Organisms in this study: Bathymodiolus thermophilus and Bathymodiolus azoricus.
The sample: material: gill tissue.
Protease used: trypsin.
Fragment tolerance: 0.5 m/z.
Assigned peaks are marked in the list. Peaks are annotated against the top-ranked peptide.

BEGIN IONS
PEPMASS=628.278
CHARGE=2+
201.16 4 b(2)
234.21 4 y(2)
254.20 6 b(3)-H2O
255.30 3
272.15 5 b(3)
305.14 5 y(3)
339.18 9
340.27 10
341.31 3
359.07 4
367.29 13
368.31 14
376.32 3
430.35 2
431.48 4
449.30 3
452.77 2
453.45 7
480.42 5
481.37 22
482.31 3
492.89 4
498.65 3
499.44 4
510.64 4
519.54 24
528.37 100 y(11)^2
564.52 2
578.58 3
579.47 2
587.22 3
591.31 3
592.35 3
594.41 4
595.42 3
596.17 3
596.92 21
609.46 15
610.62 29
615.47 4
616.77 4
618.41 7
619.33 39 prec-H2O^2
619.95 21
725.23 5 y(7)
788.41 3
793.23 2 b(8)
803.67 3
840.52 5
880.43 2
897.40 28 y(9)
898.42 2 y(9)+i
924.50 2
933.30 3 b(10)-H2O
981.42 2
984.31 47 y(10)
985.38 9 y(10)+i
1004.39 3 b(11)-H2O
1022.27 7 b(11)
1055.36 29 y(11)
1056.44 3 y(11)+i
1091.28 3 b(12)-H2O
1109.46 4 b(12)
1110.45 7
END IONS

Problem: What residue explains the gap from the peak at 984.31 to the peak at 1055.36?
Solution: Gap of 71.05 observed, consistent with residue mass 71.04 for alanine (A).

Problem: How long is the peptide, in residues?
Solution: Residues: 13.

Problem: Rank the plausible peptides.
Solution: SIASGDM[+15.9949]DSAASK (confidence 0.99)

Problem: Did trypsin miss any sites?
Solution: No, none.

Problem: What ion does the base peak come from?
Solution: The ion y(11)^2 accounts for m/z 528.37: the last 11 residues (ASGDMDSAASK), charge 2+.